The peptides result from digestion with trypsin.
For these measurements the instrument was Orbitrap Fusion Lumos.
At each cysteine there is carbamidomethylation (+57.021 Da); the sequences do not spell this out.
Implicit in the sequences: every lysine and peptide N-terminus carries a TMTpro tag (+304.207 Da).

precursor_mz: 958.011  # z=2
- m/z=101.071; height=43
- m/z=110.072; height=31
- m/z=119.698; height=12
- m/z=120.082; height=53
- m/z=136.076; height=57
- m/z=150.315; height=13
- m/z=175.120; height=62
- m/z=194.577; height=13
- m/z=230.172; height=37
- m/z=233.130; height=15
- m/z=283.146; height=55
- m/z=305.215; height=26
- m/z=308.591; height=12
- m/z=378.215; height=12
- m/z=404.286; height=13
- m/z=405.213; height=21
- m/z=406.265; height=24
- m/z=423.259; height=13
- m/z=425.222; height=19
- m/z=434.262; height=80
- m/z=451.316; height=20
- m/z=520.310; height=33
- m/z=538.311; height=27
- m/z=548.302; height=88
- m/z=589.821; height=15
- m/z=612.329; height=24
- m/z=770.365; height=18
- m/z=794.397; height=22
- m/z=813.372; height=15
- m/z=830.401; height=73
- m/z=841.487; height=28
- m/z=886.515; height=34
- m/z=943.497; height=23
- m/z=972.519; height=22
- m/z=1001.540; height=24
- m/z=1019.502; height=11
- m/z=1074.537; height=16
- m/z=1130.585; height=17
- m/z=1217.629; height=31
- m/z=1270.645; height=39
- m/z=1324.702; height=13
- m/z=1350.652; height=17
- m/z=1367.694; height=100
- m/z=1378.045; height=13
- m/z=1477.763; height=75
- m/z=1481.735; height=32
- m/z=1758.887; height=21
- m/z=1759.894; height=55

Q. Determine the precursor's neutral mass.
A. A neutral mass of 1914.007 Da follows from (m/z − 1.00728) × 2.

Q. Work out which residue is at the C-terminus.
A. Arginine (R).

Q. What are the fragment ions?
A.
| m/z | ion |
|---|---|
| 175.120 | y1 |
| 405.213 | y3 |
| 830.401 | y7 |
| 943.497 | y8 |
| 1074.537 | y9 |
| 1270.645 | y11 |
| 1367.694 | y12 |
| 1481.735 | y13 |
| 434.262 | b1 |
| 548.302 | b2 |
| 841.487 | b5 |
| 972.519 | b6 |
| 813.372 | y7-NH3 |
| 1350.652 | y12-NH3 |
| 406.265 | a1 |
| 520.310 | a2 |
| 425.222 | internal PPVM |
| 538.311 | internal PPVML |
| 101.071 | immonium Q |
| 305.215 | intact tag |

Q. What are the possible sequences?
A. ENPPVMLPAQETER
Est. probability: 0.90

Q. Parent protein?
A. Chaperone Ric-8A (Ric8a, Q3TIR3), residues 206 to 219.